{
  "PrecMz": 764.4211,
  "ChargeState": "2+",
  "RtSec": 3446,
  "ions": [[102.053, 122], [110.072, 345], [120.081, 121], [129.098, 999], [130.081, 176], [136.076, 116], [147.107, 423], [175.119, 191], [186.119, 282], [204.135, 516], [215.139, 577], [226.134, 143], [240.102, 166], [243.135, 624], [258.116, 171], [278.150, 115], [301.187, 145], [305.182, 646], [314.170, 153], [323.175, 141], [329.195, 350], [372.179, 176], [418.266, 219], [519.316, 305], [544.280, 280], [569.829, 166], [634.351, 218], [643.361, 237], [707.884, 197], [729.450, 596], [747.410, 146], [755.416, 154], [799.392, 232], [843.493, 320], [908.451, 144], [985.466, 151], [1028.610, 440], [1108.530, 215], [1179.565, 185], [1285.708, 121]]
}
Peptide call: LEEQGKNPLTLTGK
Confidence: very strong
Chemical formula: C66H114N18O23; Intensity explained: 52%; Cleavages seen: 10 of 13; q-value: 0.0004; Measured neutral mass: 1526.828 Da
Assigned peaks: 305.182: y3, 243.135: b2, 729.450: y7, 215.139: a2, 204.135: y2, 1028.610: y10, 843.493: y8, 519.316: y5, 643.361: y12(2+), 799.392: b7, 418.266: y4, 634.351: y12-H2O(2+), 707.884: y13(2+), 372.179: b3, 569.829: y11-H2O(2+), 755.416: precursor-H2O(2+), 1285.708: y12

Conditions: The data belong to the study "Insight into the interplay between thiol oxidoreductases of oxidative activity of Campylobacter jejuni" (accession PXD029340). Species of origin: Campylobacter jejuni subsp. jejuni 81116. Sample conditions: strain: 81116; genome: CP000814; material: cells; extract: periplasmic proteins (osmotic shock, TCA precipitation); medium: BHI with 5% fetal bovine serum; time: 16-18 h; setting: microaerobic, 37 °C. Digestion was done with trypsin. For these measurements the instrument was Q Exactive.